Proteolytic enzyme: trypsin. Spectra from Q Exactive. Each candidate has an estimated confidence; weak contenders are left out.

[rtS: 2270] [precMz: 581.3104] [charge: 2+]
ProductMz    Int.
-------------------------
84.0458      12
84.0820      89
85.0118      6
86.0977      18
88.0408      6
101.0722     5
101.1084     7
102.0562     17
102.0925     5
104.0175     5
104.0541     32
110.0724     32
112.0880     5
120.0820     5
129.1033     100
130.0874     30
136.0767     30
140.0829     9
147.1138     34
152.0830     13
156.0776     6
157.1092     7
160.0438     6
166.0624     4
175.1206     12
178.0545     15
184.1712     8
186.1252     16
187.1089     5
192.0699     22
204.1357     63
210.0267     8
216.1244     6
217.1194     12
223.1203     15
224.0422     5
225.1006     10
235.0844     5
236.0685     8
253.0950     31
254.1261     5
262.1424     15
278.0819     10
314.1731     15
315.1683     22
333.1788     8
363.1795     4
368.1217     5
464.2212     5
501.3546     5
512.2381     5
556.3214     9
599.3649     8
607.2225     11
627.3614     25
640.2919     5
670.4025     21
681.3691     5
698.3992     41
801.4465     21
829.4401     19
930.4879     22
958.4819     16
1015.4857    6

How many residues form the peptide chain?
The peptide is 11 residues long.

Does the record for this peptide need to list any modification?
None to report.

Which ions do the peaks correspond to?
147.1138 y1+; 204.1357 y2+; 333.1788 y3+; 464.2212 y4+; 556.3214 b5+; 627.3614 b6+; 698.3992 b7+; 829.4401 b8+; 958.4819 b9+; 129.1033 y1-H2O+; 130.0874 y1-NH3+; 186.1252 y2-H2O+; 187.1089 y2-NH3+; 315.1683 y3-H2O+; 254.1261 b2-NH3+; 681.3691 b7-NH3+; 599.3649 a6+; 670.4025 a7+; 801.4465 a8+; 930.4879 a9+; 84.0458 E-H2O immonium; 84.0820 K-NH3 immonium; 86.0977 L/I immonium; 101.1084 K immonium; 102.0562 E immonium; 104.0541 M immonium; 112.0880 R-NH3 immonium

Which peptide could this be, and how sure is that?
* RNLTAAAMEGK, very high

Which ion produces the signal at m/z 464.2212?
m/z 464.2212 is labelled y4+, which refers to the last 4 residues (MEGK), charge 1+.

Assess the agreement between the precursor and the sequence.
Calc. m/z 581.3059, error +7.8 ppm.